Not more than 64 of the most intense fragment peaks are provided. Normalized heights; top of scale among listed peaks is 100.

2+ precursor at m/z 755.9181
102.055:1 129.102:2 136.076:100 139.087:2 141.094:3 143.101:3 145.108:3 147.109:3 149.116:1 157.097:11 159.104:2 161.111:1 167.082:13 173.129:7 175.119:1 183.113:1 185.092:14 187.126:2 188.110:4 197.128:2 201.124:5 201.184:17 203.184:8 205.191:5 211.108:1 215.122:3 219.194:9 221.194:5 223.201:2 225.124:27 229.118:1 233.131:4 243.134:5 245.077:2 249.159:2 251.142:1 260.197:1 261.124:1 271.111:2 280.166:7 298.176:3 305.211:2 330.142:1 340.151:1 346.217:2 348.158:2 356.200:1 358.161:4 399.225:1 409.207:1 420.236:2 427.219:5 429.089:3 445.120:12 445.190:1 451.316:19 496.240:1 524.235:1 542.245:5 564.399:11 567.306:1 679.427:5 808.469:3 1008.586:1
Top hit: (ac)-SLYPSLEDLK(itraq8)
Confidence: firm
Not ruled out: n/a
Mods: acetylation on the N-terminus and an iTRAQ 8-plex tag on K10
Formula: C62[13C]7H111N14[15N]O22
Precursor error: -1.1 ppm
Matched intensity: 70%
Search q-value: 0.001
Source protein: Syntenin-1 (Sdcbp, Q9JI92)
Location: 2-11
Observed mass: 1509.822 Da
Order not shown by the fragments: S1-L2, Y3-P4, S5-L6
Peaks accounted for: 102.055 -> a1, 136.076 -> Y immonium, 157.097 -> PS-CO internal, 167.082 -> PS-H2O internal, 173.129 -> SL-CO internal, 183.113 -> SL-H2O internal, 185.092 -> PS internal, 201.124 -> SL internal, 225.124 -> b2-H2O, 229.118 -> DL internal, 233.131 -> YP-CO internal, 243.134 -> b2, 245.077 -> ED internal, 261.124 -> YP internal, 280.166 -> PSL-H2O internal, 298.176 -> PSL internal, 305.211 -> whole tag, 330.142 -> YPS-H2O internal, 340.151 -> LED-H2O internal, 348.158 -> YPS internal, 358.161 -> LED internal, 427.219 -> PSLE internal, 445.190 -> SLED internal, 451.316 -> y1, 542.245 -> PSLED internal, 564.399 -> y2, 679.427 -> y3, 808.469 -> y4, 1008.586 -> y6

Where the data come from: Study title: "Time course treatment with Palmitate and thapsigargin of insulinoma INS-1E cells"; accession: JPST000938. The sample originates from Rattus rattus. Recorded for this sample: material: INS-1E insulinoma cells; strain: INS-1E. Enzyme: trypsin. The peptide ions were fragmented by HCD; the mass spectrometer was LTQ Orbitrap Velos.